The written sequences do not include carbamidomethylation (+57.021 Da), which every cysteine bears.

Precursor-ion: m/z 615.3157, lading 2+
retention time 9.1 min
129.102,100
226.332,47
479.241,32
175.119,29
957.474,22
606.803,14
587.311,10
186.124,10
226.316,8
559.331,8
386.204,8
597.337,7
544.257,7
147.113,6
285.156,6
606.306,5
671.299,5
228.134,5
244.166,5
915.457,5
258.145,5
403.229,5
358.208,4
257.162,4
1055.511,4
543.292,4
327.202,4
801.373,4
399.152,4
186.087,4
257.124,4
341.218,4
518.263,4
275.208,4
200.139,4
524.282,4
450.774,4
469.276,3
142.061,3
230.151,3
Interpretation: SGKPGEDVRER (confidence 90%)
Elemental formula: C49H84N18O19 | Calculated monoisotopic mass: 1228.6160 Da | Mass error: +0.7 ppm | Matched intensity: 31% | Source protein: Succinyl-CoA:3-ketoacid coenzyme A transferase 1, mitochondrial (Oxct1, B2GV06) | Position in protein: 294-304 | Organism: Rattus norvegicus | Observed mass: 1228.617 Da | Residues the ladder does not order: S1-G2, P4-D7, V8-E10
Peak identities:
- 175.12: y1
- 399.15: int. PGED
- 479.24: y8(2+)
- 543.29: y9(2+)
- 559.33: y4
- 606.31: precursor-H2O(2+)
- 606.80: precursor-NH3(2+)
- 671.30: b7
- 957.47: y8
- 1055.51: b10

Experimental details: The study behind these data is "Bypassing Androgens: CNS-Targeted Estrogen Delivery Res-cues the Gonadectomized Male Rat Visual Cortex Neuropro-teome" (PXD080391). Organism(s): Rattus norvegicus. Sample conditions: strain: Brown Norway; material: visual cortex; treatment: orchiectomy. Protein digestion was performed with trypsin. Mass spectrometer: Orbitrap Exploris 480.